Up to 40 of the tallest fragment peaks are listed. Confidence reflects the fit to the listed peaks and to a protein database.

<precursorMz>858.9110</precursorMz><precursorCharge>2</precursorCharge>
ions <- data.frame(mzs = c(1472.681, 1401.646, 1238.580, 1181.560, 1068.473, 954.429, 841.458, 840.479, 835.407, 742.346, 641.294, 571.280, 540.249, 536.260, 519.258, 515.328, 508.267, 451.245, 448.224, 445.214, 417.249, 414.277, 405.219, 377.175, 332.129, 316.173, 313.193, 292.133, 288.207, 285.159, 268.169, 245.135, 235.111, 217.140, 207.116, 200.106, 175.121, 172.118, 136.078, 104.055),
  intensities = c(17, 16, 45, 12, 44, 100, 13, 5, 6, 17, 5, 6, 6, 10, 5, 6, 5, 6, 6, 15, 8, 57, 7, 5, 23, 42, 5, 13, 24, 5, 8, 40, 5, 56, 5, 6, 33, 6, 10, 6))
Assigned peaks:
mz,ion
175.121,y1
540.249,y4
641.294,y5
742.346,y6
954.429,y8
1068.473,y9
1181.560,y10
1238.580,y11
1401.646,y12
1472.681,y13
245.135,b2
316.173,b3
536.260,b5
217.140,a2
508.267,a5
207.116,int. AY-CO
235.111,int. AY
285.159,int. GLN
292.133,int. AYG
405.219,int. IAYG
448.224,int. YGLN
104.055,M immonium
136.078,Y immonium
Matches:
1. MIAYGLNPDTTYSDR: 99%
Mods: none
Elemental formula: C74H113N19O26S
Calculated mass: 1715.7825 Da
Mass error: +14.5 ppm
Intensity explained: 71%
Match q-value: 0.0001
Source protein: Putative pyruvate, phosphate dikinase regulatory protein (RAK27_04905, A0AAW9K6T9)
Position in protein: 213-227
Stretches of unproven order: M1-I2, P8-D9, Y12-D14

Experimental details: Sample conditions: material: bacterial cells; medium: meat simulation medium; time: exponential growth phase. The proteins were cleaved with trypsin. The instrument was Q Exactive HF-X, and the fragmentation method was HCD.